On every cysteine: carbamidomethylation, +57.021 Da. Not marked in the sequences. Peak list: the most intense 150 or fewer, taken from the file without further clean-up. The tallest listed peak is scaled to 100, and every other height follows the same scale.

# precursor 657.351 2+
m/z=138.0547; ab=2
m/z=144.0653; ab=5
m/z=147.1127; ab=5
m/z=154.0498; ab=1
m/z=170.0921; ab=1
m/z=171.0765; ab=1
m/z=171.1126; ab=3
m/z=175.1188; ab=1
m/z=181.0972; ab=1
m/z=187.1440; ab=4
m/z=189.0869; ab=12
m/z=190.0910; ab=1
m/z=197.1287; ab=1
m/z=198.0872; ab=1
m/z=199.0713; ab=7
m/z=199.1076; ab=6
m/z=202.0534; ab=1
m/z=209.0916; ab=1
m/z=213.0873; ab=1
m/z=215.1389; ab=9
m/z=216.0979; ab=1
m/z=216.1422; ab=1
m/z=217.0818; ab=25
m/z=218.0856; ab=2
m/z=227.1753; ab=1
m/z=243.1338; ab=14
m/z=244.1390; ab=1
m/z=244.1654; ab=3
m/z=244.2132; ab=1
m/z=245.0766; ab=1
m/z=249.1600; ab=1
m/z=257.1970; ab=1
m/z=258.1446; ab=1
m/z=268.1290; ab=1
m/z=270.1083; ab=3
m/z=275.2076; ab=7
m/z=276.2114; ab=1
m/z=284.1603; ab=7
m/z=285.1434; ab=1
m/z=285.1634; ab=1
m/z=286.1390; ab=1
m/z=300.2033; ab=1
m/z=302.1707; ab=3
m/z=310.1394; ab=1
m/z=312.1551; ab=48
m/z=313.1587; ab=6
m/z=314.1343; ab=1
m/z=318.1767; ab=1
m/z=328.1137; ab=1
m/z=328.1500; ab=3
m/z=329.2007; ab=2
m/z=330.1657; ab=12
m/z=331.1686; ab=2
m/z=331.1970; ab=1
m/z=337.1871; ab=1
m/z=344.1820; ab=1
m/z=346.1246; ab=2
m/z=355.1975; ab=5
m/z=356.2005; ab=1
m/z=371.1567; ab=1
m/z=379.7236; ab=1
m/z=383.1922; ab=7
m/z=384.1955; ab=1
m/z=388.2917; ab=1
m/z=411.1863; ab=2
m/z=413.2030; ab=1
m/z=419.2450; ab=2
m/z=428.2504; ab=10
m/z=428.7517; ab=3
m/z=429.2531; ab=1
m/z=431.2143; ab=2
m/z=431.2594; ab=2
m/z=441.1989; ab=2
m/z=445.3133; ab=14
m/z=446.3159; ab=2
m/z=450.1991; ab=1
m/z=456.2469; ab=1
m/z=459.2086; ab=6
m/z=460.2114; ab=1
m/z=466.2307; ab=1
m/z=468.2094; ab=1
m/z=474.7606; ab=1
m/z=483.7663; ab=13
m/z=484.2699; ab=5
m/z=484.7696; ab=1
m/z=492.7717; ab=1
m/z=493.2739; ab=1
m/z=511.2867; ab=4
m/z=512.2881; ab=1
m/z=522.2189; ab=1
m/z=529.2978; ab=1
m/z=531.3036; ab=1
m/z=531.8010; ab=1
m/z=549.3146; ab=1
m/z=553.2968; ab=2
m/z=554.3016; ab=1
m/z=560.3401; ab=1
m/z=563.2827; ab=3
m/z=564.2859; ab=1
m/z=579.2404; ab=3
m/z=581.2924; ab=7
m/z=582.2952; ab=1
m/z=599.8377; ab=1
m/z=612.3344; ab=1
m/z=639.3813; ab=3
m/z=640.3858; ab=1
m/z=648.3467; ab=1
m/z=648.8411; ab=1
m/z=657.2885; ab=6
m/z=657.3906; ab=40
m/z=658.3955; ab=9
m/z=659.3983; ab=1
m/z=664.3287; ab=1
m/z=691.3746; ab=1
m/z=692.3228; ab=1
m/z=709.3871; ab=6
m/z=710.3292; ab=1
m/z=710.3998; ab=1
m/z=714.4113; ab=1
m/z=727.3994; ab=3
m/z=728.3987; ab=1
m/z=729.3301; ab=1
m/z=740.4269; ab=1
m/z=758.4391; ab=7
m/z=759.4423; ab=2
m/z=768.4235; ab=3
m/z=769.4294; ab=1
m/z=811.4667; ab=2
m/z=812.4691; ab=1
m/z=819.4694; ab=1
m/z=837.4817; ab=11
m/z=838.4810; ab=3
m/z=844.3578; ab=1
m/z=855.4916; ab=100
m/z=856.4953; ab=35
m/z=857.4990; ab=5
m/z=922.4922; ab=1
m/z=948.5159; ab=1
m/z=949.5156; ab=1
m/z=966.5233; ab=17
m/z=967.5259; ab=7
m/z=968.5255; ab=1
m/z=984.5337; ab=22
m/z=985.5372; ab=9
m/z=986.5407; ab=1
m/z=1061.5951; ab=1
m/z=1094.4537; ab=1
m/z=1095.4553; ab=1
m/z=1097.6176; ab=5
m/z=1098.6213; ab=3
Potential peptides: {"DTIEPTPDGIKK": "very strong"}
Modified residues: none
Matched intensity: 78%
Cleavages seen: 11 of 11
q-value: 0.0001
Neutral mass: 1312.687 Da
Peak identities: 147.1127 (y1) | 275.2076 (y2) | 388.2917 (y3) | 445.3133 (y4) | 560.3401 (y5) | 329.2007 (y6++) | 758.4391 (y7) | 379.7236 (y7++) | 855.4916 (y8) | 428.2504 (y8++) | 984.5337 (y9) | 492.7717 (y9++) | 1097.6176 (y10) | 549.3146 (y10++) | 599.8377 (y11++) | 217.0818 (b2) | 330.1657 (b3) | 459.2086 (b4) | 257.1970 (y2-H2O) | 639.3813 (y6-H2O) | 740.4269 (y7-H2O) | 837.4817 (y8-H2O) | 419.2450 (y8-H2O++) | 966.5233 (y9-H2O) | 483.7663 (y9-H2O++) | 199.0713 (b2-H2O) | 312.1551 (b3-H2O) | 441.1989 (b4-H2O) | 189.0869 (a2) | 302.1707 (a3) | 431.2143 (a4) | 648.3467 (precursor-H2O++) | 171.1126 (int(GI)) | 181.0972 (int(PT-H2O)) | 187.1440 (int(TI-CO)) | 197.1287 (int(TI-H2O)) | 199.1076 (int(PT)) | 213.0873 (int(PD)) | 215.1389 (int(TI)) | 243.1338 (int(IE)) | 270.1083 (int(PDG)) | 286.1390 (int(DGI)) | 310.1394 (int(EPT-H2O)) | 314.1343 (int(TPD)) | 328.1500 (int(EPT)) | 344.1820 (int(TIE)) | 371.1567 (int(TPDG)) | 383.1922 (int(PDGI)) | 411.1863 (int(PTPD)) | 468.2094 (int(PTPDG)) | 511.2867 (int(PDGIK)) | 581.2924 (int(PTPDGI)) | 190.0910 (a2 isotope) | 216.1422 (int(TI) isotope) | 218.0856 (b2 isotope) | 244.1390 (int(IE) isotope) | 276.2114 (y2 isotope) | 313.1587 (b3-H2O isotope) | 331.1686 (b3 isotope) | 384.1955 (int(PDGI) isotope) | 428.7517 (y8++ isotope) | 429.2531 (y8++ 2nd isotope) | 446.3159 (y4 isotope) | 460.2114 (b4 isotope) | 484.2699 (y9-H2O++ isotope) | 484.7696 (y9-H2O++ 2nd isotope) | 493.2739 (y9++ isotope) | 512.2881 (int(PDGIK) isotope) | 582.2952 (int(PTPDGI) isotope) | 640.3858 (y6-H2O isotope) | 759.4423 (y7 isotope) | 838.4810 (y8-H2O isotope) | 856.4953 (y8 isotope) | 857.4990 (y8 2nd isotope) | 967.5259 (y9-H2O isotope) | 968.5255 (y9-H2O 2nd isotope) | 985.5372 (y9 isotope) | 986.5407 (y9 2nd isotope) | 1098.6213 (y10 isotope)

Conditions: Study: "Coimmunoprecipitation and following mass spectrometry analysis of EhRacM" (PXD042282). The biological material was derived from Entamoeba histolytica HM-1:IMSS. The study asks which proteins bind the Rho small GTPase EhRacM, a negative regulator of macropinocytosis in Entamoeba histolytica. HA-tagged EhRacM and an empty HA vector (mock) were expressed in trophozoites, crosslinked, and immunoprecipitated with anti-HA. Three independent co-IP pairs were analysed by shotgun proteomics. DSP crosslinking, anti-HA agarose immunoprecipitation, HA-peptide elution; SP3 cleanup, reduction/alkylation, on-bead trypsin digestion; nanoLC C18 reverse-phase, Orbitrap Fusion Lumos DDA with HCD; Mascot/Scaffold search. Sample conditions: strain: HM-1:IMSS; material: trophozoites; genotype: empty vector (pEhEx-HA mock); treatment: DSP crosslinking; medium: BIS medium; extract: anti-HA co-immunoprecipitation eluate. Enzyme: trypsin. Instrument used: Orbitrap Fusion Lumos.